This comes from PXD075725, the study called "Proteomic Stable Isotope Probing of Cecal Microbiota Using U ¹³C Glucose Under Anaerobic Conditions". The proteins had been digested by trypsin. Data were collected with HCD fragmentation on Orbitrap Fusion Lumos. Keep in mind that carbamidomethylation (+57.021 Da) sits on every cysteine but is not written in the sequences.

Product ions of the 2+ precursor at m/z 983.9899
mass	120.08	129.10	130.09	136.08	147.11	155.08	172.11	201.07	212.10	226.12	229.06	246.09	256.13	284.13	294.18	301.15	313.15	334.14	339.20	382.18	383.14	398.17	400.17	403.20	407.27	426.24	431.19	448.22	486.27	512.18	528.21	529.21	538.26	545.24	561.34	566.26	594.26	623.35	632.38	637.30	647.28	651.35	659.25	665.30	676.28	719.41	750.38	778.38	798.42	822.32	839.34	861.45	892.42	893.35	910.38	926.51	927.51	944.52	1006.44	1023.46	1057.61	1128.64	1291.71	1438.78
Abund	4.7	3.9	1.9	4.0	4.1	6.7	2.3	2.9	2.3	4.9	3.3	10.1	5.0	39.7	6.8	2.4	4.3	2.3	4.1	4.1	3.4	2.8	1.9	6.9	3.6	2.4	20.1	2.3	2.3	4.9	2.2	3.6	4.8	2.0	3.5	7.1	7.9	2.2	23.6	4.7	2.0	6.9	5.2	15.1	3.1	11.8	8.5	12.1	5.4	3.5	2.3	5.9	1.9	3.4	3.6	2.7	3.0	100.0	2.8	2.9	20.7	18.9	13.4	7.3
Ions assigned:
  120.08 imm(F)
  129.10 y1-H2O
  130.09 y1-NH3
  136.08 imm(Y)
  147.11 y1
  155.08 int(PG)
  212.10 int(NP)
  226.12 int(PQ)
  229.06 b2-NH3
  246.09 b2
  284.13 int(PGE)
  294.18 y2
  313.15 int(PQS)
  334.14 int(GEF)
  339.20 int(LPQ)
  382.18 int(FYA)
  383.14 b4-NH3
  398.17 int(NPGE)
  400.17 b4
  407.27 y3
  426.24 int(LPQS)
  431.19 int(PGEF)
  486.27 int(PQLF)
  512.18 b5-NH3
  529.21 b5
  538.26 int(PQSPQ)
  594.26 int(PGEFY)
  632.38 y5
  651.35 int(PQSPQL)
  659.25 b6-NH3
  665.30 int(PGEFYA)
  676.28 b6
  719.41 y6
  822.32 b7-NH3
  839.34 b7
  861.45 y15 2+
  893.35 b8-NH3
  910.38 b8
  926.51 y8-H2O
  944.52 y8
  1006.44 b9-NH3
  1023.46 b9
  1057.61 y9
  1128.64 y10
  1291.71 y11
  1438.78 y12
Peptide call: MNPGEFYALPQSPQLFK
Assignment confidence: secure, 98%
Modifications: none | Molecular formula: C92H135N21O25S | Precursor mass error: -0.3 ppm | Matched intensity: 85% | Residues the ladder does not order: M1-N2, P3-G4, P10-Q11, P13-Q14